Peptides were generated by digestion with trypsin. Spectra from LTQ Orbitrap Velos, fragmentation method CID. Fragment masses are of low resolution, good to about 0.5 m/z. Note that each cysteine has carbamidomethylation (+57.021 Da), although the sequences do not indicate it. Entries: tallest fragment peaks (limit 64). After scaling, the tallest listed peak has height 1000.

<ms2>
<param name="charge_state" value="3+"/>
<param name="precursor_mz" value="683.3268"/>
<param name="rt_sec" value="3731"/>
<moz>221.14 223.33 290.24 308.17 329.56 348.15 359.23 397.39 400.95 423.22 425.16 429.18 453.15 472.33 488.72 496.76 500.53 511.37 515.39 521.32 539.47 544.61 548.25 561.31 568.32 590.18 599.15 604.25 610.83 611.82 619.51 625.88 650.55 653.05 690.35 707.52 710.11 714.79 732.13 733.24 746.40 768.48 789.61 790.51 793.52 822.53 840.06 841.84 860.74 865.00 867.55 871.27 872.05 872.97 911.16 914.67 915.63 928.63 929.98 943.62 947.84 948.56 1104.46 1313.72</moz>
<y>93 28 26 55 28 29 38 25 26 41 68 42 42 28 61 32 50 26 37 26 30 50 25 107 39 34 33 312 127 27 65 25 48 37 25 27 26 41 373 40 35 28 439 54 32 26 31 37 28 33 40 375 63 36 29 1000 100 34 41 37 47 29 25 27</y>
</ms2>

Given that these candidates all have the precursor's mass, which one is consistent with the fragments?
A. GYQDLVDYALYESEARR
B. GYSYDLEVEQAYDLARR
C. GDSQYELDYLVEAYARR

The answer is GYSYDLEVEQAYDLARR, option B. Count the b and y ions that match: 3 for A, 12 for B and 1 for C.

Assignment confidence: 99%
Assigned peaks:
b2+: 221.14
b3+: 308.17
b4-H2O+: 453.15
y8++: 496.76
y4+: 515.39
y9++: 561.31
y15-H2O+++: 604.25
y10++: 610.83
y12++: 732.13
y13++: 789.61
y6+: 793.52
y14++: 871.27
y15++: 914.67